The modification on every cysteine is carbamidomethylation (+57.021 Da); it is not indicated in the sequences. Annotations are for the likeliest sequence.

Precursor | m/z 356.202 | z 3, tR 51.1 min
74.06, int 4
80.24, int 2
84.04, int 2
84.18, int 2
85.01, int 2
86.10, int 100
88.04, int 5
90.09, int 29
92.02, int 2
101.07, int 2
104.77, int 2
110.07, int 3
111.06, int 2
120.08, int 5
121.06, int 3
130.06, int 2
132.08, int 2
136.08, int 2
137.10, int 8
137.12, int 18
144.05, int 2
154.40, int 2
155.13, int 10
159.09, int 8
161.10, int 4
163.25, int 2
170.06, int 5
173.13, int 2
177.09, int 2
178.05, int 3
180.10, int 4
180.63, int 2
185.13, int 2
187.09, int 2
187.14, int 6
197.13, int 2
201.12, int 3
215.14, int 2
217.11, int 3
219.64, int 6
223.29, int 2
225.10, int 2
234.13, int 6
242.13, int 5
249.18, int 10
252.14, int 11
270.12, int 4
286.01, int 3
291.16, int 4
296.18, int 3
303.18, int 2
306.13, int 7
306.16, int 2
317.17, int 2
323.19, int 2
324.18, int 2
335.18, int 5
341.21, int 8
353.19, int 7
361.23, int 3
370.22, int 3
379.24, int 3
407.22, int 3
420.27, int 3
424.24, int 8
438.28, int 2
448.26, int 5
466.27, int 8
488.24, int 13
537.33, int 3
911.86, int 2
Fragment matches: 74.06 imm(T), 86.10 imm(L/I), 88.04 a1, 137.12 y1-H2O, 155.13 y1, 159.09 imm(W), 187.14 TI-CO internal, 197.13 TI-H2O internal, 215.14 TI internal, 234.13 b2-H2O, 252.14 b2, 323.19 y2-H2O, 324.18 y2-NH3, 335.18 b3-H2O, 341.21 y2, 353.19 b3, 424.24 y3-CH4SO, 438.28 a4, 448.26 b4-H2O, 466.27 b4, 488.24 y3, 537.33 y4-CH4SO
Rank 1: DK(+8.01)TIIM(+15.99)WK(+8.01)
Reliability: 99%
Monoisotopic mass: 1065.5864 Da | Intensity explained: 57% | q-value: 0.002 | Taxon: Homo sapiens | Measured neutral mass: 1065.584 Da

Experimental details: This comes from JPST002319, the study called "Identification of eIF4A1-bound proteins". Organism: Homo sapiens. Conditions of this sample: strain: HEK293; material: cells; extract: streptavidin pulldown; silac mix: light naive cells vs heavy SBP-tagged eIF4A1-expressing cells. Enzymatic digestion was performed using trypsin. Data were collected on Q Exactive.